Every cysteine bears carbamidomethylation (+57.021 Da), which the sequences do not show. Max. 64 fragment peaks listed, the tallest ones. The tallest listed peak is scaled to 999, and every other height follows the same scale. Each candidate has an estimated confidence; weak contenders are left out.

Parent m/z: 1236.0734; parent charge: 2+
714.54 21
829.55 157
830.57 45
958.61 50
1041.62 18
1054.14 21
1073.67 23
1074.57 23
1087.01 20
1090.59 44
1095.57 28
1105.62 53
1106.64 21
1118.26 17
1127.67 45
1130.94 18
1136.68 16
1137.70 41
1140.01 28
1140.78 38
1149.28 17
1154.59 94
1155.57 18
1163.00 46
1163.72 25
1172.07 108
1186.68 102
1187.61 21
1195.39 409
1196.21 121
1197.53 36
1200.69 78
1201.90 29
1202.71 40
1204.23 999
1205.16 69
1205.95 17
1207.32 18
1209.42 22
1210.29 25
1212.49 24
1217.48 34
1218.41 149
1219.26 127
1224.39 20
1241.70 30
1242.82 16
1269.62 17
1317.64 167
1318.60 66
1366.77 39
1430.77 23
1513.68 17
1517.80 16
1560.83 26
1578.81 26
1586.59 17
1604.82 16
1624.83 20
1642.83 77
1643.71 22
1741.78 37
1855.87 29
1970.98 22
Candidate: LRFPAEDEFPDLSSHNNHM(+15.99)AK (firm, 99%)
PTMs: oxidation on M19
Calculated monoisotopic mass: 2470.1336 Da
Share of listed intensity explained: 25%
Bonds covered: 11 of 20
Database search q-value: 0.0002
Protein's organism: Mus musculus
Neutral mass: 2470.132 Da
Order taken from the database: L1-E6, N17-K21
Peak labels: y9 at 1041.62 | y10 at 1154.59 | y12 at 1366.77 | y14 at 1642.83 | b6 at 714.54 | b7 at 829.55 | b8 at 958.61 | b9 at 1105.62 | b10 at 1202.71 | b11 at 1317.64 | b12 at 1430.77 | b13 at 1517.80 | b14 at 1604.82 | b15 at 1741.78 | b16 at 1855.87 | y14-H2O at 1624.83 | b7 iso1 at 830.57 | b9 iso1 at 1106.64 | y10 iso1 at 1155.57 | b11 iso1 at 1318.60 | y14 iso1 at 1643.71

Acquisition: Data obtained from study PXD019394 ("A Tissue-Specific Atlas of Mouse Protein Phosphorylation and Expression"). The biological material was derived from Mus musculus. Sample conditions: run type: fraction series; material: brain; extract: whole proteome, in-gel tryptic digest; fraction: 8. Enzymatic digestion was performed using trypsin. Fragmentation was carried out by CID, with LTQ Orbitrap as the instrument. Fragment tolerance: 0.5 m/z.